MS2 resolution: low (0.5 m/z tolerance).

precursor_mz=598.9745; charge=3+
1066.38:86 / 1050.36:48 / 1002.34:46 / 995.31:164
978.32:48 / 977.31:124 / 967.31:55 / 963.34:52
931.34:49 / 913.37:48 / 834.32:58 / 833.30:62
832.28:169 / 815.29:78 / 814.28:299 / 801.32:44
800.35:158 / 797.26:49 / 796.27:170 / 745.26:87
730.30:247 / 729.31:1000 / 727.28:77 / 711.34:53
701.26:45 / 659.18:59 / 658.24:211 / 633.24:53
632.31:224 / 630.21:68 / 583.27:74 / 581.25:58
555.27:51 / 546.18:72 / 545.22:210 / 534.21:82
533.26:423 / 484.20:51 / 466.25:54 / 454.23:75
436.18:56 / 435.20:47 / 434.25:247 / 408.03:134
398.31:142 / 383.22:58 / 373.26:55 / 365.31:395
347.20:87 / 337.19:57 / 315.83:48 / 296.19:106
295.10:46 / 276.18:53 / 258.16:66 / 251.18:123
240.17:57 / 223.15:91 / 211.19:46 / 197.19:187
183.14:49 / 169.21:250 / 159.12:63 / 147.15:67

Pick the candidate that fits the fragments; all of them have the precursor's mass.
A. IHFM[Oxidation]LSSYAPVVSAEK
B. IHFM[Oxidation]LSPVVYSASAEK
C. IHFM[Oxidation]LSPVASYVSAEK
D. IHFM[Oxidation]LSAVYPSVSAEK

A (IHFM[Oxidation]LSSYAPVVSAEK).

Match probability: 99%
Labelled peaks: 147.15 (y1), 276.18 (y2), 347.20 (y3), 434.25 (y4), 533.26 (y5), 632.31 (y6), 729.31 (y7), 365.31 (y7^2), 800.35 (y8), 251.18 (b2), 545.22 (b4), 658.24 (b5), 745.26 (b6), 373.26 (b6^2), 832.28 (b7), 995.31 (b8), 1066.38 (b9), 711.34 (y7-H2O), 727.28 (b6-H2O), 814.28 (b7-H2O), 977.31 (b8-H2O), 223.15 (a2), 435.20 (y4 iso1), 534.21 (y5 iso1), 546.18 (b4 iso1), 633.24 (y6 iso1), 659.18 (b5 iso1), 730.30 (y7 iso1), 801.32 (y8 iso1), 815.29 (b7-H2O iso1), 833.30 (b7 iso1), 978.32 (b8-H2O iso1)